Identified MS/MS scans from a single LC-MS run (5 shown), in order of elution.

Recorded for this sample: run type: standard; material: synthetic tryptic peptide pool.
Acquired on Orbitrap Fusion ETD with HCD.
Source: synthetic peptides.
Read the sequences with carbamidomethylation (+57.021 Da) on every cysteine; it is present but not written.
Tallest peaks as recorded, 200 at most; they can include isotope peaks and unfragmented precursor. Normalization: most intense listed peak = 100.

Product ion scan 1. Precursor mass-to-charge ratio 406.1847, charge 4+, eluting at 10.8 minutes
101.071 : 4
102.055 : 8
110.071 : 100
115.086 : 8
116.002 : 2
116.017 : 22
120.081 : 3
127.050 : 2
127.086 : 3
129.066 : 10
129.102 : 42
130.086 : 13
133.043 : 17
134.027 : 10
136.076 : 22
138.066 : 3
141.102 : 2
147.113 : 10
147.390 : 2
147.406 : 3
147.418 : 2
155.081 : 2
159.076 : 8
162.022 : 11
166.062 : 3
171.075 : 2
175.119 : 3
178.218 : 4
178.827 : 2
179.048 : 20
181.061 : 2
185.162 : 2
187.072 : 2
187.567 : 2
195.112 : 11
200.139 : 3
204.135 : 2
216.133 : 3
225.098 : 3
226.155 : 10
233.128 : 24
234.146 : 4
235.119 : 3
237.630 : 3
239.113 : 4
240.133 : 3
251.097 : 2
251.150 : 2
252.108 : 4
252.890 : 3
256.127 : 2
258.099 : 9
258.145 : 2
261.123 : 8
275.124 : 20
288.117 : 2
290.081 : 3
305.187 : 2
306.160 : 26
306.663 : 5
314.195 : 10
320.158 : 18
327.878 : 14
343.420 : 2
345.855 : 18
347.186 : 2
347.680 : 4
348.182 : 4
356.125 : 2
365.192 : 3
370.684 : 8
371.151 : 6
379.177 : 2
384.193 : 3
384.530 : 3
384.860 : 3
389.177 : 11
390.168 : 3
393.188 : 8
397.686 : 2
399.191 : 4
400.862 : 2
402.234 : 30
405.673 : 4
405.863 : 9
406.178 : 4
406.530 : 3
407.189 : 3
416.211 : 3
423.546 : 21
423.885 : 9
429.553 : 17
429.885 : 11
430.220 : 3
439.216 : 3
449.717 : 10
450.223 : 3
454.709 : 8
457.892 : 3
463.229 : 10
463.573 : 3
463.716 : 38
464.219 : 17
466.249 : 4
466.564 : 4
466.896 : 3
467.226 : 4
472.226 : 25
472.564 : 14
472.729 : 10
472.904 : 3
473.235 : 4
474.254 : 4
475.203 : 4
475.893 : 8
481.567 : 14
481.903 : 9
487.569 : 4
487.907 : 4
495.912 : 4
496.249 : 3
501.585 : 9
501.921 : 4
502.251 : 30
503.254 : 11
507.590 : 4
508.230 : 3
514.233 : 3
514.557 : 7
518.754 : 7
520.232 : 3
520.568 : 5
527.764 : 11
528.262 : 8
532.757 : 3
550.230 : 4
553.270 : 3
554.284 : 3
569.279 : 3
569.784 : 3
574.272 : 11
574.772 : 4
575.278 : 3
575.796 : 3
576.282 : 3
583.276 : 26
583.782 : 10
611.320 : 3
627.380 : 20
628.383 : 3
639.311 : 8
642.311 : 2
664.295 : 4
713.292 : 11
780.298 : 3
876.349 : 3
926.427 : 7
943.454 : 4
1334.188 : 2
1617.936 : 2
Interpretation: HHNIHTGEKPYEC (confidence 99%)
Chemical formula: C69H100N22O22S | Monoisotopic mass: 1620.7103 Da | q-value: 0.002 | Termini: one end was not made by the enzyme
Marked peaks: 102.055 = immonium E, 110.071 = immonium H, 133.043 = immonium C(cam), 136.076 = immonium Y, 138.066 = b2^2, 179.048 = y1, 275.124 = b2, 288.117 = internal TGE, 290.081 = y2-18, 320.158 = b5^2, 365.192 = internal HNI, 370.684 = b6^2, 371.151 = b3-18, 384.530 = b10^3, 384.860 = b10^3 M+1, 390.168 = internal PYE, 399.191 = b7^2, 416.211 = internal TGEK, 454.709 = b8-18^2, 463.716 = b8^2, 464.219 = b8^2 M+1, 474.254 = a4, 502.251 = b4, 503.254 = b4 M+1, 518.754 = b9-18^2, 527.764 = b9^2, 528.262 = b9^2 M+1, 611.320 = a5, 639.311 = b5, 926.427 = b8

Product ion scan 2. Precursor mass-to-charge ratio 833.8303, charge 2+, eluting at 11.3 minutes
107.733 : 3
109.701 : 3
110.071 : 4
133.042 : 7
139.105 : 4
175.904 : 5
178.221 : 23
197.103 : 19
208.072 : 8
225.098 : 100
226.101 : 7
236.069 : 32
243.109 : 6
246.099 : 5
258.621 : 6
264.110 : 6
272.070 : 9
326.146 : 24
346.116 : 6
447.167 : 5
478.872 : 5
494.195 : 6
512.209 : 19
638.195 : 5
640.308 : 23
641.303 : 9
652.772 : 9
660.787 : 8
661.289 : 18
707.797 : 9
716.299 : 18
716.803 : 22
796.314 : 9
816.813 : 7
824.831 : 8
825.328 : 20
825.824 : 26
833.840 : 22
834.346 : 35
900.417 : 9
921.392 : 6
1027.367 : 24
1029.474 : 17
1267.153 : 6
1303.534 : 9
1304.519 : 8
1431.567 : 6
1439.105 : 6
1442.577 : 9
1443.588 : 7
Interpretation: SHTGEKPYECNQCG (confidence 99%)
Chemical formula: C66H99N21O26S2 | Monoisotopic mass: 1665.6512 Da | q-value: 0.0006 | Termini: one end was not made by the enzyme
Marked peaks: 110.071 = immonium H, 133.042 = immonium C(cam), 197.103 = a2, 225.098 = b2, 226.101 = b2 M+1, 236.069 = y2, 243.109 = internal NQ, 326.146 = b3, 346.116 = y3-18, 494.195 = b5-18, 512.209 = b5, 638.195 = y5, 640.308 = b6, 641.303 = b6 M+1, 716.299 = b12^2, 716.803 = b12^2 M+1, 796.314 = b13^2, 824.831 = parent-18^2, 825.328 = parent-17^2, 825.824 = parent-17^2 M+1, 833.840 = parent^2, 834.346 = parent^2 M+1, 900.417 = b8, 1027.367 = y8, 1029.474 = b9, 1303.534 = b11, 1304.519 = b11 M+1, 1442.577 = y12, 1443.588 = y12 M+1

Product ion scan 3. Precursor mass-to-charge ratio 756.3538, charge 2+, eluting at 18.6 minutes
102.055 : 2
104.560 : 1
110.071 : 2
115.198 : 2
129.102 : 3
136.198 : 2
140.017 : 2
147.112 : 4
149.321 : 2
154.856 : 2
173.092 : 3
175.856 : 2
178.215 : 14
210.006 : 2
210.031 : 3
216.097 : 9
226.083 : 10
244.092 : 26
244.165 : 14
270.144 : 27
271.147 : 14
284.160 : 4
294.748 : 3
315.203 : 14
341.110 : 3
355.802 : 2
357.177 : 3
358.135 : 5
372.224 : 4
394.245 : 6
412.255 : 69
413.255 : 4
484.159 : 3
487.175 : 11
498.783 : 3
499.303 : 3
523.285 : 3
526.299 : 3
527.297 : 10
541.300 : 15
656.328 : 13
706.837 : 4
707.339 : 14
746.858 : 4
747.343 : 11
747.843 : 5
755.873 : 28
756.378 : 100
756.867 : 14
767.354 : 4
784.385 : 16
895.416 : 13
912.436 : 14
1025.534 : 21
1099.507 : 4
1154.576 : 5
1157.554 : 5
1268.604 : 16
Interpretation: NENELQQDEPPAK (confidence 99%)
Chemical formula: C62H98N18O26 | Monoisotopic mass: 1510.6900 Da | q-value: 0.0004 | Termini: one end was not made by the enzyme
Marked peaks: 102.055 = immonium E, 129.102 = y1-18, 147.112 = y1, 216.097 = a2, 226.083 = b2-18, 244.092 = b2, 315.203 = y3, 341.110 = b3-17, 357.177 = internal NEL, 358.135 = b3, 394.245 = y4-18, 412.255 = y4, 413.255 = y4 M+1, 487.175 = b4, 523.285 = y5-18, 541.300 = y5, 656.328 = y6, 747.343 = parent-18^2, 747.843 = parent-18^2 M+1, 767.354 = y7-17, 784.385 = y7, 895.416 = y8-17, 912.436 = y8, 1025.534 = y9, 1154.576 = y10, 1268.604 = y11

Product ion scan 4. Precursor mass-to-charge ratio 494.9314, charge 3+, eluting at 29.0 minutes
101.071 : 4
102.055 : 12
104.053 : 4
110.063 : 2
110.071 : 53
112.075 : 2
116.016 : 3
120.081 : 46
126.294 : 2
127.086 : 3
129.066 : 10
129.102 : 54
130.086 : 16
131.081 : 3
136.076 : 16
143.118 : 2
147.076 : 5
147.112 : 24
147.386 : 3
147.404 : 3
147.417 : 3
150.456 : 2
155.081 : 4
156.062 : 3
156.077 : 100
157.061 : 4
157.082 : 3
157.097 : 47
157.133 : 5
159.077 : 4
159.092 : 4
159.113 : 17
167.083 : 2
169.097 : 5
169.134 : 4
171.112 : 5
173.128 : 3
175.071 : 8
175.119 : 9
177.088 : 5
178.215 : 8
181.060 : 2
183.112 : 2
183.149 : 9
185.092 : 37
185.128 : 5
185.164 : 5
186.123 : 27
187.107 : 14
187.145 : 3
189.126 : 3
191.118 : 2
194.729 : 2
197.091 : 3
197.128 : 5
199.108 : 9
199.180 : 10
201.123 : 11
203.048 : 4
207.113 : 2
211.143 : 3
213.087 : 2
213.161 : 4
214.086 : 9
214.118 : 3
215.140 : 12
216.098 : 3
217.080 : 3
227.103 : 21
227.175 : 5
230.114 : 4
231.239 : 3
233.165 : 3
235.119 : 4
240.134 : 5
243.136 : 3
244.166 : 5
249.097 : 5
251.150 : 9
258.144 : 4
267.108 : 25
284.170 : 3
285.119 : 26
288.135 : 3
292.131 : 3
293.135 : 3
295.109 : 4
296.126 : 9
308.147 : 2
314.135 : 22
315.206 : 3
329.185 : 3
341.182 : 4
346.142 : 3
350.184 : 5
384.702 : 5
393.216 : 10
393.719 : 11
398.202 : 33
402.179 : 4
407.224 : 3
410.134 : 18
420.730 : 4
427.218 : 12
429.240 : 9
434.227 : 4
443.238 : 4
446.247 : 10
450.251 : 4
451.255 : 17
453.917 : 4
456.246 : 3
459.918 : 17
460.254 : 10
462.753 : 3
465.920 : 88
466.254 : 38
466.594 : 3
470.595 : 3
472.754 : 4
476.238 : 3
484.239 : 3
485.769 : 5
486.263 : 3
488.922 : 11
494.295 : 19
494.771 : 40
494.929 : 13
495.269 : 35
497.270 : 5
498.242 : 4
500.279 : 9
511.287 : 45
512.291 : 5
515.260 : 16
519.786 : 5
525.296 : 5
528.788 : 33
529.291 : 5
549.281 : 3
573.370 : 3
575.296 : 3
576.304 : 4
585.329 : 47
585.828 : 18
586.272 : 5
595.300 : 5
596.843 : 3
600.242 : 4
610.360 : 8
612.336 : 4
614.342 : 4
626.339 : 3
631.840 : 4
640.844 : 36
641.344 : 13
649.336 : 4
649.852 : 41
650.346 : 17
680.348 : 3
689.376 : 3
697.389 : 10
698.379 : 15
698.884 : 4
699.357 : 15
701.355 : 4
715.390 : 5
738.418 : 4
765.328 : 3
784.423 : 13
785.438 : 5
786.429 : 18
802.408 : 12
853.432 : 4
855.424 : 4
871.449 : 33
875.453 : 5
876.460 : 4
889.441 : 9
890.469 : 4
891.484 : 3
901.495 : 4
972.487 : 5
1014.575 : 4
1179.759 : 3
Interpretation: SPELGKSSSVLLEH (confidence 99%)
Chemical formula: C64H107N17O23 | Monoisotopic mass: 1481.7726 Da | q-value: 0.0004 | Termini: one end was not made by the enzyme
Marked peaks: 102.055 = immonium E, 110.071 = immonium H, 143.118 = internal LG-28, 147.076 = internal SS-28, 156.077 = y1, 157.061 = internal SS-18, 157.082 = y1 M+1, 157.097 = a2, 159.113 = internal SV-28, 167.083 = b2-18, 169.097 = internal SV-18, 171.112 = internal LG, 175.071 = internal SS, 185.092 = b2, 185.164 = internal VL-28, 186.123 = internal GK, 187.107 = internal SV, 199.108 = internal PE-28, 199.180 = internal LL-28, 213.161 = internal VL, 215.140 = internal EL-28, 227.103 = internal PE, 227.175 = internal LL, 243.136 = internal EL, 267.108 = y2-18, 285.119 = y2, 296.126 = b3-18, 314.135 = b3, 341.182 = b7-18^2, 350.184 = b7^2, 384.702 = b8-18^2, 398.202 = y3, 427.218 = b4, 456.246 = a5, 465.920 = y13^3, 466.254 = y13^3 M+1, 466.594 = y13^3 M+2, 484.239 = b5, 488.922 = parent-18^3, 494.929 = parent^3, 500.279 = y9^2, 511.287 = y4, 512.291 = y4 M+1, 519.786 = y10-18^2, 525.296 = internal PELGK, 528.788 = y10^2, 529.291 = y10^2 M+1, 585.329 = y11^2, 585.828 = y11^2 M+1, 595.300 = b6-17, 610.360 = y5, 612.336 = b6, 640.844 = y12-18^2, 641.344 = y12-18^2 M+1, 649.852 = y12^2, 650.346 = y12^2 M+1, 689.376 = y13-18^2, 697.389 = y6, 698.379 = y13^2, 698.884 = y13^2 M+1, 699.357 = b7, 784.423 = y7, 785.438 = y7 M+1, 853.432 = y8-18, 855.424 = b9-18, 871.449 = y8, 972.487 = b10

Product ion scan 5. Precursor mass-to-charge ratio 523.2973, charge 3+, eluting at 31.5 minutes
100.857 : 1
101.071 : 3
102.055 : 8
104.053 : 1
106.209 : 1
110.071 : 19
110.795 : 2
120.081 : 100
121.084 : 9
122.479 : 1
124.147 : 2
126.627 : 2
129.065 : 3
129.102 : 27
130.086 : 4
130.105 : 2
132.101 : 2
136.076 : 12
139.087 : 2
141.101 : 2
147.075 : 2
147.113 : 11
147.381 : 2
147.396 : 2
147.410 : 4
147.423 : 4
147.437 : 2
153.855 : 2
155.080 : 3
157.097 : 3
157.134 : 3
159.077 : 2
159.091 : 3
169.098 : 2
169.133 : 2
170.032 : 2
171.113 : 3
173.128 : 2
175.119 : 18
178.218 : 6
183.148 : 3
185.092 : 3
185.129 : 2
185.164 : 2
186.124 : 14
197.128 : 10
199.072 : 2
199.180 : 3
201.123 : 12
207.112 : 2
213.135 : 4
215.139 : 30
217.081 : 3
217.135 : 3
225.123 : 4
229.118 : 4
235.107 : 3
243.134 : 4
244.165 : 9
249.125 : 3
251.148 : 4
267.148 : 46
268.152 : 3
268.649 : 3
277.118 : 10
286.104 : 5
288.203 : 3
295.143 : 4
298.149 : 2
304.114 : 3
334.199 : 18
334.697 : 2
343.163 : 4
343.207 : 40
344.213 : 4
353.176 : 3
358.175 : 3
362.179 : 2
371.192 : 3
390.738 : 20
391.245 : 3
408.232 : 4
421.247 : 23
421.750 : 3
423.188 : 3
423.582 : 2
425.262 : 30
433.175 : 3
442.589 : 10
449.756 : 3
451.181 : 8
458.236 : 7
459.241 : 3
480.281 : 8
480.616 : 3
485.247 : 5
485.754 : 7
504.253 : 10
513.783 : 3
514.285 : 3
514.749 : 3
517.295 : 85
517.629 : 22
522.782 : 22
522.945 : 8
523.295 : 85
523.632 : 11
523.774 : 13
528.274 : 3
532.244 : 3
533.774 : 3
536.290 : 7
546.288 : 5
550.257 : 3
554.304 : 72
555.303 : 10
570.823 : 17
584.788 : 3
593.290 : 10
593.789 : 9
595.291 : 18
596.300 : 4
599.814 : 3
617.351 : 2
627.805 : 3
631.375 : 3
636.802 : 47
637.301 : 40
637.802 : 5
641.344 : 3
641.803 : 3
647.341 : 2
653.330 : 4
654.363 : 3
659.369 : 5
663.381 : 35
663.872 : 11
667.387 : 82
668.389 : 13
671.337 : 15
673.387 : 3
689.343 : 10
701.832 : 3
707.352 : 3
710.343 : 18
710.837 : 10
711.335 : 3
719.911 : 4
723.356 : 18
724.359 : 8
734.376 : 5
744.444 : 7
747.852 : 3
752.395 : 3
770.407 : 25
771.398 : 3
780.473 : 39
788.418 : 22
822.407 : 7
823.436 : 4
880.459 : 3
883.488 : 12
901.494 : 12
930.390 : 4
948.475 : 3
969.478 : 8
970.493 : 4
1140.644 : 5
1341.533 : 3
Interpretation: ELGKSSSVLLEHLR (confidence 99%)
Chemical formula: C68H118N20O22 | Monoisotopic mass: 1566.8730 Da | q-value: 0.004 | Termini: one end was not made by the enzyme
Marked peaks: 102.055 = a1, 110.071 = immonium H, 171.113 = internal LG, 175.119 = y1, 186.124 = internal GK, 213.135 = y3^2, 215.139 = a2, 225.123 = b2-18, 243.134 = b2, 251.148 = internal HL, 268.649 = y4-18^2, 288.203 = y2, 334.199 = y5^2, 334.697 = y5^2 M+1, 390.738 = y6^2, 391.245 = y6^2 M+1, 408.232 = y3-17, 423.582 = y11^3, 425.262 = y3, 442.589 = y12^3, 480.281 = y13^3, 480.616 = y13^3 M+1, 517.295 = parent-18^3, 517.629 = parent-18^3 M+1, 523.295 = parent^3, 523.632 = parent^3 M+1, 536.290 = y4-18, 554.304 = y4, 555.303 = y4 M+1, 570.823 = y10^2, 663.381 = y12^2, 663.872 = y12^2 M+1, 667.387 = y5, 668.389 = y5 M+1, 671.337 = b7-18, 689.343 = b7, 770.407 = b8-18, 771.398 = b8-18 M+1, 780.473 = y6, 788.418 = b8, 883.488 = b9-18, 901.494 = b9, 1140.644 = y10